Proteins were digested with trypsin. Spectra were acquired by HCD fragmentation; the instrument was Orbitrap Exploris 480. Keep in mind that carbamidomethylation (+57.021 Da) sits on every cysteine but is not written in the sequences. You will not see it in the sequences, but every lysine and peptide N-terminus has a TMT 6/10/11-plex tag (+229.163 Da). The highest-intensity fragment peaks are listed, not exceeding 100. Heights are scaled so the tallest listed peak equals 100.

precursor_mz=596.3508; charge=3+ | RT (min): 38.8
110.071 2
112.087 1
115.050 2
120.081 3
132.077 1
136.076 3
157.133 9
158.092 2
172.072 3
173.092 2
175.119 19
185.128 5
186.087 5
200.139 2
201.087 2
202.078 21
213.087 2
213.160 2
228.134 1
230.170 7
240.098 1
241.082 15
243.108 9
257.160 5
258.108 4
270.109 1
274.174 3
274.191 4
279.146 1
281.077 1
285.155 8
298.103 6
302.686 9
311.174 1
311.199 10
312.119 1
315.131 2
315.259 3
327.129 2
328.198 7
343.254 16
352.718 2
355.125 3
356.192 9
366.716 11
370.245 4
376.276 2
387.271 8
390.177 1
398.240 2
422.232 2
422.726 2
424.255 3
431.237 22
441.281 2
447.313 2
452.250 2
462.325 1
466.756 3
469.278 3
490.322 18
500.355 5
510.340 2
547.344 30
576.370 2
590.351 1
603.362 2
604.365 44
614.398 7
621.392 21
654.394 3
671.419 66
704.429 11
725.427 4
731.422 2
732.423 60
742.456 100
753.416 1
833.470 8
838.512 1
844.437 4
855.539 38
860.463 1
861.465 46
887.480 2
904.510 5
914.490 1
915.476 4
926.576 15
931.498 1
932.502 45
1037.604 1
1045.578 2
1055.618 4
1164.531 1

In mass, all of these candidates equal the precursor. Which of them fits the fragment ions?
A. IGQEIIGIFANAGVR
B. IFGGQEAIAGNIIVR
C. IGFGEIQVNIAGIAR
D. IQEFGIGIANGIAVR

Candidate B: IFGGQEAIAGNIIVR.

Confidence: confident, 99%
Assignments:
y1 +R 175.119
y3 +IV 387.271
y4 +I 500.355
y5 +N 614.398
y6 +G 671.419
y7 +A 742.456
y8 +I 855.539
y9 +A 926.576
y10 +E 1055.618
b1 +I 343.254
b2 +F 490.322
b3 +G 547.344
b4 +G 604.365
b5 +Q 732.423
b6 +E 861.465
b7 +A 932.502
b8 +I 1045.578
y1-NH3 158.092
y2-NH3 257.160
y3-NH3 370.245
y6-NH3 654.394
y7-NH3 725.427
y8-NH3 838.512
y10-H2O 1037.604
b6-NH3 844.437
b7-H2O 914.490
b7-NH3 915.476
a1 315.259
a2 462.325
a4 576.370
a5 704.429
a6 833.470
a7 904.510
p-H2O³⁺ 590.351
int GG 115.050
int AI-CO 157.133
int GN 172.072
int EA-CO 173.092
int AI 185.128
int GQ 186.087
int NI-CO 200.139
int EA 201.087
int IV 213.160
int NI 228.134
int QE-H2O 240.098
int GGQ 243.108
int QE 258.108
int GNI 285.155
int GQE 315.131
int IAGN 356.192
int FGGQ 390.177
int GNII 398.240
Imm-R-NH3 112.087
Imm-F 120.081
intact tag 230.170